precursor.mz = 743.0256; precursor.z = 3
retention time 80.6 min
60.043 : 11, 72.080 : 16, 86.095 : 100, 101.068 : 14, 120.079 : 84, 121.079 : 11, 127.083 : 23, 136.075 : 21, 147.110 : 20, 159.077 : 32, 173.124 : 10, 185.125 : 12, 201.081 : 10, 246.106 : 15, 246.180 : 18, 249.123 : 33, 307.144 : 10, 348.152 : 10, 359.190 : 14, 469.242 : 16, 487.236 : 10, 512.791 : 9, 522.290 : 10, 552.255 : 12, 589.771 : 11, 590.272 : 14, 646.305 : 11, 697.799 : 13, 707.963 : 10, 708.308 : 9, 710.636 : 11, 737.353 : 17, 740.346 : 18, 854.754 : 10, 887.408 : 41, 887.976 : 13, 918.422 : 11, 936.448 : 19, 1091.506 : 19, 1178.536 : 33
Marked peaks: 147.110 (y1 +K) | 246.180 (y2 +V) | 740.346 (y6) | 887.408 (y7 +F) | 1091.506 (y9 +GF) | 1178.536 (y10 +S) | 589.771 (y10²⁺) | 646.305 (y11²⁺ +I) | 159.077 (b2 +SA) | 246.106 (b3 +S) | 359.190 (b4 +I) | 936.448 (b10) | 469.242 (b5-H2O) | 918.422 (b10-H2O) | 737.353 (p-NH3³⁺) | 72.080 (immonium V) | 86.095 (immonium L/I) | 120.079 (immonium F) | 136.075 (immonium Y) | 590.272 (y10²⁺+i)
Candidates:
1) SASIQYGTGAISGFFSEDYVK	0.99
Modifications: none; Theoretical neutral mass: 2226.0481 Da; Mass error: +3.1 ppm; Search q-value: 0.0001; From protein: Aspartic proteinase (L484_008067, W9RRG4); Order not shown by the fragments: S1-A2, Q5-A10, G13-F14, S16-Y19

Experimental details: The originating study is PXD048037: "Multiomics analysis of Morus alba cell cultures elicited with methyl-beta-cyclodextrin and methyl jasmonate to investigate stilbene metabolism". Derived from Morus alba. Conditions of this sample: material: suspension culture cells; extract: total protein, phenol extraction, tryptic digest. Protease: trypsin. The instrument was 6550 iFunnel Q-TOF LC/MS, and the fragmentation method was CID.